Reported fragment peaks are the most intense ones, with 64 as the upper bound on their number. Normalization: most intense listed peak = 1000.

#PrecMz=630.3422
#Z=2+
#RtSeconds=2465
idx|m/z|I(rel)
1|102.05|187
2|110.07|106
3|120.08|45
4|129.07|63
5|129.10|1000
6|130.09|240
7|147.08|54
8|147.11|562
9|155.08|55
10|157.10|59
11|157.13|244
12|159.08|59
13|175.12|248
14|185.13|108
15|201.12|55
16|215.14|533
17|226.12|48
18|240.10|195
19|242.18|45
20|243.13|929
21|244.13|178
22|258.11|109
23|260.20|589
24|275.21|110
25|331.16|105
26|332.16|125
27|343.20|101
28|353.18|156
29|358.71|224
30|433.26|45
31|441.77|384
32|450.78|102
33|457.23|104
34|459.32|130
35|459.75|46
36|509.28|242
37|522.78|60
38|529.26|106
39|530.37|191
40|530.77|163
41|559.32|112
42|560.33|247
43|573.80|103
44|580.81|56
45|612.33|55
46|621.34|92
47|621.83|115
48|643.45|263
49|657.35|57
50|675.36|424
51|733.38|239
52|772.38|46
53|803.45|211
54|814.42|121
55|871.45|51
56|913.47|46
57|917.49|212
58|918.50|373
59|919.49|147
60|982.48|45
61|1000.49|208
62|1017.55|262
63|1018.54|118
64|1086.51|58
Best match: IEVDKN(+0.98)GKDIK, probability 50%; alternatively IEVDKN(+0.98)GKDLK, probability 50%
The I/L forms fit the peaks equally well.
Neutral mass: 1258.670 Da
Fragment assignments, taking the likeliest candidate: E immonium at 102.05, y1-18 at 129.10, y1-17 at 130.09, y1 at 147.11, a2 at 215.14, y2-18 at 242.18, b2 at 243.13, int(DK) at 244.13, y2 at 260.20, int(VDK) at 343.20, b4 at 457.23, y8(2+) at 459.75, y9(2+) at 509.28, y5 at 560.33, y10(2+) at 573.80, precursor-18(2+) at 621.34, precursor-17(2+) at 621.83, y6-18 at 657.35, y6 at 675.36, y7 at 803.45, y8 at 918.50, b9-18 at 982.48, b9 at 1000.49, y9 at 1017.55

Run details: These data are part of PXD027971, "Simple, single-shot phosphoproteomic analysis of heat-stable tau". The study covers Macaca mulatta and Rattus norvegicus. Recorded for this sample: material: dorsolateral prefrontal cortex; time: 25.3 years of age; age group: aged; extract: heat-stable fraction, total lysate (unenriched). Protease: trypsin. Instrument of acquisition: Q Exactive.